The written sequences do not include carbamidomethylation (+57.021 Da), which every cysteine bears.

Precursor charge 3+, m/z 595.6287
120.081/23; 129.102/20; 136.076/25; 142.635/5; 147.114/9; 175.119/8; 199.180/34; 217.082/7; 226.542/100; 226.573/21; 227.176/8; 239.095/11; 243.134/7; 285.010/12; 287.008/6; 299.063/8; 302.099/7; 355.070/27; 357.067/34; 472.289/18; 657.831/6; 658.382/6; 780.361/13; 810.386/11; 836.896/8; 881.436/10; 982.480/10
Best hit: LLEDGFQTAGKEFSDK (fairly high, 90%)
Modifications: none
Chemical formula: C79H121N19O28
Theoretical neutral mass: 1783.8628 Da
Error: +0.8 ppm
Intensity explained: 31%
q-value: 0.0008
Residues whose order the peaks leave open: E3-D4, G5-Q7, G10-D15
Explained peaks: y1 at 147.114; y7 at 810.386; y8 at 881.436; y9 at 982.480; y12^2+ at 657.831; b2 at 227.176; y1-18 at 129.102; a2 at 199.180; internal EDG at 302.099; F immonium at 120.081

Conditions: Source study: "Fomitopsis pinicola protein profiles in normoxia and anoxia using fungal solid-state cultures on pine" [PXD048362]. The sample analysed here came from Fomitopsis pinicola. Cleaved with trypsin. Spectrometer: Orbitrap Exploris 480.